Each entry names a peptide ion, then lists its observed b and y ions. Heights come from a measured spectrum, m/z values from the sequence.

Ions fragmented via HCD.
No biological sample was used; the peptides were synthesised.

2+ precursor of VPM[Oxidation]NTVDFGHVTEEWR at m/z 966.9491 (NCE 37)
175.119 = 390 y_1+
197.128 = 240 b_2+
344.164 = 180 b_3+
361.198 = 969 y_2+
458.207 = 50 b_4+
490.241 = 300 y_3+
507.244 = 50 y_8++
559.254 = 100 b_5+
580.778 = 70 y_9++
619.283 = 180 y_4+
638.291 = 90 y_10++
687.826 = 20 y_11++
720.331 = 579 y_5+
722.332 = 20 b_13++
738.349 = 40 y_12++
773.350 = 40 b_7+
795.371 = 40 y_13++
819.400 = 410 y_6+
917.415 = 60 y_15++
956.458 = 320 y_7+
1013.480 = 719 y_8+
1160.548 = 999 y_9+
1275.575 = 849 y_10+
1374.644 = 360 y_11+
1475.691 = 160 y_12+
1572.700 = 60 b_14+
1589.734 = 150 y_13+

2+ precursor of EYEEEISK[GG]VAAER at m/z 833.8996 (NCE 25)
175.119 = 130 y_1+
293.113 = 90 b_2+
304.162 = 120 y_2+
375.199 = 260 y_3+
422.156 = 120 b_3+
446.236 = 480 y_4+
545.304 = 310 y_5+
551.198 = 110 b_4+
623.325 = 50 y_10++
680.241 = 190 b_5+
687.847 = 240 y_11++
769.378 = 90 y_12++
787.442 = 230 y_6+
793.325 = 170 b_6+
874.474 = 999 y_7+
880.357 = 50 b_7+
987.558 = 450 y_8+
1116.601 = 290 y_9+
1122.495 = 50 b_8+
1221.563 = 80 b_9+
1245.643 = 330 y_10+
1292.600 = 100 b_10+
1374.686 = 100 y_11+

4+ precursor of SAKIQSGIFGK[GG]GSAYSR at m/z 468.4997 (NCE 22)
159.076 = 50 b_2+
175.119 = 20 y_1+
213.111 = 30 y_3++
248.629 = 10 y_4++
262.151 = 70 y_2+
264.661 = 30 b_5++
308.177 = 20 b_6++
336.687 = 90 b_7++
362.849 = 160 y_9+++
393.229 = 70 b_8++
400.544 = 20 y_10+++
425.214 = 150 y_3+
441.725 = 80 y_7++
466.764 = 40 b_9++
470.236 = 360 y_8++
496.251 = 120 y_4+
528.314 = 70 b_5+
543.770 = 999 y_9++
571.641 = 170 y_15+++
583.283 = 80 y_5+
595.320 = 50 y_16+++
600.312 = 110 y_10++
615.346 = 30 b_6+
628.823 = 60 y_11++
640.305 = 280 y_6+
672.367 = 480 b_7+
723.889 = 30 b_14++
785.452 = 210 b_8+
939.464 = 40 y_8+

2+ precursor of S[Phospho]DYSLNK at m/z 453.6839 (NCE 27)
147.113 = 190 y_1+
261.156 = 260 y_2+
283.033 = 30 b_2+
312.671 = 150 y_5++
374.240 = 210 y_3+
446.096 = 20 b_3+
461.272 = 999 y_4+
624.335 = 519 y_5+
739.362 = 170 y_6+

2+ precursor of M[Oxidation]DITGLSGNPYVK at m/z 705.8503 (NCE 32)
147.113 = 90 y_1+
246.181 = 100 y_2+
263.070 = 869 b_2+
376.154 = 999 b_3+
409.245 = 30 y_3+
477.201 = 130 b_4+
506.297 = 629 y_4+
534.223 = 80 b_5+
620.340 = 60 y_5+
647.307 = 30 b_6+
677.362 = 190 y_6+
764.394 = 420 y_7+
791.360 = 10 b_8+
877.478 = 130 y_8+
905.403 = 20 b_9+
934.499 = 490 y_9+
1035.547 = 739 y_10+
1148.631 = 90 y_11+
1263.658 = 30 y_12+

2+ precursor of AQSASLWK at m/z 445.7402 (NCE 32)
147.113 = 140 y_1+
200.103 = 400 b_2+
287.135 = 40 b_3+
333.192 = 539 y_2+
446.276 = 120 y_3+
533.308 = 180 y_4+
604.345 = 150 y_5+
691.377 = 999 y_6+
819.436 = 20 y_7+

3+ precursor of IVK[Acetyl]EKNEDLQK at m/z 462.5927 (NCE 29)
147.113 = 140 y_1+
213.160 = 100 b_2+
275.171 = 60 y_2+
383.265 = 30 b_3+
388.255 = 120 y_3+
437.735 = 30 y_7++
499.761 = 40 b_8++
502.256 = 40 y_8++
503.282 = 60 y_4+
587.309 = 999 y_9++
632.325 = 40 y_5+
636.843 = 699 y_10++
746.368 = 90 y_6+
874.463 = 90 y_7+
998.515 = 50 b_8+
1003.505 = 110 y_8+

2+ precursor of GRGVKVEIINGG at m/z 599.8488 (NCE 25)
133.061 = 52 y_2+
214.130 = 62 b_2+
247.104 = 541 y_3+
360.188 = 187 y_4+
363.716 = 83 b_7++
370.220 = 125 b_4+
420.259 = 572 b_8++
473.272 = 62 y_5+
476.801 = 999 b_9++
498.315 = 125 b_5+
533.822 = 624 b_10++
562.333 = 270 b_11++
597.383 = 239 b_6+
602.314 = 83 y_6+
726.426 = 364 b_7+
839.510 = 593 b_8+
952.594 = 937 b_9+
985.568 = 52 y_10+